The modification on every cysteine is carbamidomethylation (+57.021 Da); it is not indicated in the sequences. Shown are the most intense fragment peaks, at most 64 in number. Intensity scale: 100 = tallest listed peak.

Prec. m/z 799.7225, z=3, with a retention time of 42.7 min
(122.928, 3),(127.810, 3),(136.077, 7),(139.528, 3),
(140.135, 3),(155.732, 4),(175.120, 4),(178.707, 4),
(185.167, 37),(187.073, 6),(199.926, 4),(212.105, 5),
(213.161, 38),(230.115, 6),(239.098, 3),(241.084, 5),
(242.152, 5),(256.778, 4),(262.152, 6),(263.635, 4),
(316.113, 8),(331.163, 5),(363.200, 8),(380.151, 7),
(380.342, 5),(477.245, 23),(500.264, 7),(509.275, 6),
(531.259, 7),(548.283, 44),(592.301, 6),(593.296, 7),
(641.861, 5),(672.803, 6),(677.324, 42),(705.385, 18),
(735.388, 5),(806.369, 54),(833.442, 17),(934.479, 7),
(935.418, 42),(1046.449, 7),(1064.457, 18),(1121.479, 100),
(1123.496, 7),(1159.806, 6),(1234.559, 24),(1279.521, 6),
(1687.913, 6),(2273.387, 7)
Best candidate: LVYSEIQTTQLGEEEEANTSR 0.99
Modifications: none
Monoisotopic mass: 2396.1343 Da
Share of listed intensity explained: 83%
Bond coverage: 15 of 20
From protein: Fc receptor-like protein 4 (FCRL4, Q96PJ5)
Species: Homo sapiens
Explained peaks:
(122.928, 3) <?>,(127.810, 3) <?>,(136.077, 7) <imm(Y)>,(139.528, 3) <?>,
(140.135, 3) <?>,(155.732, 4) <?>,(175.120, 4) <y1>,(178.707, 4) <?>,
(185.167, 37) <a2>,(187.073, 6) <internal GE>,(199.926, 4) <?>,(212.105, 5) <internal QT-H2O>,
(213.161, 38) <b2>,(230.115, 6) <internal QT>,(239.098, 3) <?>,(241.084, 5) <?>,
(242.152, 5) <internal IQ>,(256.778, 4) <?>,(262.152, 6) <y2>,(263.635, 4) <?>,
(316.113, 8) <internal GEE>,(331.163, 5) <internal QTT>,(363.200, 8) <y3>,(380.151, 7) <internal YSE>,
(380.342, 5) <?>,(477.245, 23) <y4>,(500.264, 7) <?>,(509.275, 6) <?>,
(531.259, 7) <y5-NH3>,(548.283, 44) <y5>,(592.301, 6) <b5>,(593.296, 7) <?>,
(641.861, 5) <?>,(672.803, 6) <y12-H2O 2+>,(677.324, 42) <y6>,(705.385, 18) <b6>,
(735.388, 5) <?>,(806.369, 54) <y7>,(833.442, 17) <b7>,(934.479, 7) <?>,
(935.418, 42) <y8>,(1046.449, 7) <y9-H2O>,(1064.457, 18) <y9>,(1121.479, 100) <y10>,
(1123.496, 7) <?>,(1159.806, 6) <?>,(1234.559, 24) <y11>,(1279.521, 6) <?>,
(1687.913, 6) <?>,(2273.387, 7) <?>

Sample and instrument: Derived from Homo sapiens. These are HCD spectra.